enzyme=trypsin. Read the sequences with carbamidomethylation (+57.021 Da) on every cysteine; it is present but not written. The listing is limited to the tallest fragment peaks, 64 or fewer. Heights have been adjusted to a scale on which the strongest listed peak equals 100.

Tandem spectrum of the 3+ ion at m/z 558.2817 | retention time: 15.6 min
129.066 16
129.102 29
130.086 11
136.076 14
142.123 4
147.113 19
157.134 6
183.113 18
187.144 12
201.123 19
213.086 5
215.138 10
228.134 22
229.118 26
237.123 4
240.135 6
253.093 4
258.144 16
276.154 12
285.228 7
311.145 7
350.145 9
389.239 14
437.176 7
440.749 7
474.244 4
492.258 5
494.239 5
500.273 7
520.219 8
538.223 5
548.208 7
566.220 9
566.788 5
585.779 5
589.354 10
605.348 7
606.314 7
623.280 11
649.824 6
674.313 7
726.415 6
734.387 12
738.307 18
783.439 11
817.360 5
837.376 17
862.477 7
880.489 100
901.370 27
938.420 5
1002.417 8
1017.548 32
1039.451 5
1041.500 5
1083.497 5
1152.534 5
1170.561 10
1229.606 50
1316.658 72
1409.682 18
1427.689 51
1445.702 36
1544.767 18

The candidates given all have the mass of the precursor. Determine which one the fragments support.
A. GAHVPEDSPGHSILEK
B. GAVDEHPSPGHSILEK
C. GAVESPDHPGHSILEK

Selected: C, GAVESPDHPGHSILEK.

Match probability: 99%
Annotation: 129.066 b2 | 129.102 y1-H2O | 130.086 y1-NH3 | 147.113 y1 | 183.113 int(SI-H2O) | 201.123 int(SI) | 213.086 int(PD) | 228.134 b3 | 229.118 int(VE) | 253.093 int(DH) | 258.144 y2-H2O | 276.154 y2 | 350.145 int(PDH) | 389.239 y3 | 437.176 int(SPDH) | 440.749 y8²⁺ | 492.258 int(PGHSI) | 500.273 y9-H2O²⁺ | 566.788 y10²⁺ | 589.354 y5 | 606.314 y11-H2O²⁺ | 649.824 y12-H2O²⁺ | 726.415 y6 | 783.439 y7 | 862.477 y8-H2O | 880.489 y8 | 1017.548 y9 | 1316.658 y12 | 1427.689 y13-H2O | 1445.702 y13 | 1544.767 y14